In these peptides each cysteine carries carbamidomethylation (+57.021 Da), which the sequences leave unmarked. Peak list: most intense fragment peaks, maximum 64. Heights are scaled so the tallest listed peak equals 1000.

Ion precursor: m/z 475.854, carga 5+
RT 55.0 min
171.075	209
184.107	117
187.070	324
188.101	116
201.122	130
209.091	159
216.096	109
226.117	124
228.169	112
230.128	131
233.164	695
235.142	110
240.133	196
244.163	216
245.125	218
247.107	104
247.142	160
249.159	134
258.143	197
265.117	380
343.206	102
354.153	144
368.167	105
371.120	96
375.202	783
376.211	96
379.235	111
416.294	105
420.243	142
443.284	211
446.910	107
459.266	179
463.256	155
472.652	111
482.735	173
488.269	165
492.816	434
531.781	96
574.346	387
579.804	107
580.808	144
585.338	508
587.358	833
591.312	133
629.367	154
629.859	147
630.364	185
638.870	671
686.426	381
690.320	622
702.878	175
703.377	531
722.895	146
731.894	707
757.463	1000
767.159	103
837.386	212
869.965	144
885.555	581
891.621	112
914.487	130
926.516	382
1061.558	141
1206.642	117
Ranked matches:
* NTYEKYLGEEYVKAVGNLRK at M+1 | 0.90
Modified residues: none; Chemical formula: C107H168N28O33; Calculated mass: 2373.2329 Da; Matched intensity: 48%; Cleavages seen: 11 of 19; Species: Homo sapiens
Fragment annotation: 187.070 -> internal GE; 188.101 -> a2; 216.096 -> b2; 228.169 -> internal VK; 240.133 -> internal EK-H2O; 247.107 -> internal TY-H2O; 258.143 -> internal EK; 265.117 -> internal TY; 379.235 -> y7++; 416.294 -> y3; 443.284 -> y8++; 488.269 -> y13+++; 492.816 -> y9++; 574.346 -> y10++; 587.358 -> y5; 629.859 -> y11-H2O++; 630.364 -> y11-H2O++ isotope; 638.870 -> y11++; 686.426 -> y6; 722.895 -> y13-H2O++; 731.894 -> y13++; 757.463 -> y7; 869.965 -> y15++; 885.555 -> y8

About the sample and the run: The sample is from Homo sapiens. The sample: material: urine; method: MStern blot, Q Exactive, 75 min gradient, DDA. Protease for the digest: trypsin. Fragmentation used: HCD.